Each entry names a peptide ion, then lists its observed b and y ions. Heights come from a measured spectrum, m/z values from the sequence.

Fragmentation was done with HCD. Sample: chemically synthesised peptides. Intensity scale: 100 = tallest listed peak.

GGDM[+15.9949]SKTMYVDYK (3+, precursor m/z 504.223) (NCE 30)
[1134.550, 3][y9]  [1047.518, 1][y8]  [987.391, 5][b9]  [919.423, 17][y7]  [824.328, 16][b8]
[818.375, 17][y6]  [727.321, 6][y12 2+]  [698.810, 18][y11 2+]  [693.287, 21][b7]  [687.335, 64][y5]
[641.296, 23][y10 2+]  [592.240, 9][b6]  [567.779, 10][y9 2+]  [524.271, 43][y4]  [524.263, 43][y8 2+]
[494.199, 1][b9 2+]  [464.145, 4][b5]  [425.203, 33][y3]  [412.667, 1][b8 2+]  [377.113, 5][b4]
[347.147, 3][b7 2+]  [344.171, 6][y5 2+]  [310.176, 100][y2]  [296.623, 1][b6 2+]  [262.639, 4][y4 2+]
[230.077, 15][b3]  [147.113, 21][y1]  [115.050, 14][b2]

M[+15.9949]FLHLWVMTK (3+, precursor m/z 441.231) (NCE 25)
[777.433, 22][y6]  [664.349, 97][y5]  [587.826, 22][y9 2+]  [514.292, 18][y8 2+]  [478.269, 100][y4]
[457.749, 54][y7 2+]  [379.201, 68][y3]  [248.160, 55][y2]  [147.113, 70][y1]

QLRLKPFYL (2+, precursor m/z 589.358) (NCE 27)
[1046.615, 4][b8]  [883.551, 39][b7]  [639.430, 60][b5]  [539.286, 24][y4]  [523.811, 100][b8 2+]
[511.335, 6][b4]  [442.279, 23][b7 2+]  [398.251, 3][b3]  [368.745, 7][b6 2+]  [295.165, 35][y2]
[242.150, 3][b2]  [132.102, 7][y1]

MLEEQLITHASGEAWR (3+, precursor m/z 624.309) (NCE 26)
[1127.559, 4][y10]  [1014.475, 12][y9]  [913.427, 6][y8]  [870.439, 32][y15 2+]  [813.897, 100][y14 2+]
[776.369, 6][y7]  [749.376, 26][y13 2+]  [705.331, 5][y6]  [684.855, 8][y12 2+]  [620.825, 12][y11 2+]
[618.299, 5][y5]  [564.283, 5][y10 2+]  [507.741, 9][y9 2+]  [457.217, 4][y8 2+]  [374.174, 4][b3]
[245.132, 21][b2]  [175.119, 7][y1]

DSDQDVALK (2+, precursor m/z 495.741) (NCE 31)
[875.447, 5][y8]  [788.415, 100][y7]  [731.284, 2][b7]  [673.388, 52][y6]  [561.179, 7][b5]
[545.329, 56][y5]  [446.152, 6][b4]  [438.227, 4][y8 2+]  [430.302, 32][y4]  [394.711, 2][y7 2+]
[337.198, 2][y6 2+]  [331.234, 52][y3]  [318.093, 8][b3]  [260.197, 32][y2]  [203.066, 47][b2]
[147.113, 52][y1]